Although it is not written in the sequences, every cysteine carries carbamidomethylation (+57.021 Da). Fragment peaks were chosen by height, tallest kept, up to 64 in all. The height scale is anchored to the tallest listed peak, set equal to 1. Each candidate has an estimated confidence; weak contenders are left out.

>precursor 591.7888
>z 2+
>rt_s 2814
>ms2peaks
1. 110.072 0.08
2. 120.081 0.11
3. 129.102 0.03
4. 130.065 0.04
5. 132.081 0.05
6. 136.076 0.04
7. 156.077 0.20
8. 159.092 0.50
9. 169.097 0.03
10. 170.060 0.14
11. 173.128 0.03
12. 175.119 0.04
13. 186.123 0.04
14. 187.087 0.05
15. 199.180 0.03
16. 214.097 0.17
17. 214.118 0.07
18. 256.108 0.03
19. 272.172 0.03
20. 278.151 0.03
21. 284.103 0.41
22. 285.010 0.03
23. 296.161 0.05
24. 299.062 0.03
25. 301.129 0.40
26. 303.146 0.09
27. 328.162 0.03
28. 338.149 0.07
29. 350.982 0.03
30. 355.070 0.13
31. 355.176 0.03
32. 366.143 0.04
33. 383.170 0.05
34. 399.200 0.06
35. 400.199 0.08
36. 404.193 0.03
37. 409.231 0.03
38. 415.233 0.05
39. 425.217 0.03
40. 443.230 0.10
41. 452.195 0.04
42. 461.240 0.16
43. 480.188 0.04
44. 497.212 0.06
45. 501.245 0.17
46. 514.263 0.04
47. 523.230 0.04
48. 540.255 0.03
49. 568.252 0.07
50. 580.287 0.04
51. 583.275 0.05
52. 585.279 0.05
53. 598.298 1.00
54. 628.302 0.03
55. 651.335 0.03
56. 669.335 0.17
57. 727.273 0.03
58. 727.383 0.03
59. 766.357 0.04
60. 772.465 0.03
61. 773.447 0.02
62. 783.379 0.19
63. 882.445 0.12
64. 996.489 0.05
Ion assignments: y1 +H 156.077 | y2 +F 303.146 | y3 +T 404.193 | y4 +P 501.245 | y5 +P 598.298 | y6 +A 669.335 | y7 +N 783.379 | y8 +V 882.445 | y9 +N 996.489 | b2 +WN 301.129 | b3 +V 400.199 | b5 +NA 585.279 | y5-H2O 580.287 | y7-NH3 766.357 | b2-NH3 284.103 | b3-NH3 383.170 | b4-NH3 497.212 | b5-NH3 568.252 | p-NH3^2 583.275 | internal AP 169.097 | internal NV-CO 186.123 | internal NV 214.118 | internal PPT-H2O 278.151 | internal PPT 296.161 | internal NVN 328.162 | internal NVNA 399.200 | internal PPTF 443.230 | Imm-H 110.072 | Imm-F 120.081 | Imm-W 159.092
Candidates, best first:
1) WNVNAPPTFH | 99%
Formula: C56H75N15O14
Theoretical neutral mass: 1181.5618 Da
Intensity explained: 72%
Protein match: Biotinidase (BTD, P43251)
Protein's organism: Homo sapiens
Residues whose order the peaks leave open: none

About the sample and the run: The material is from Homo sapiens. MS/MS fragmentation: HCD.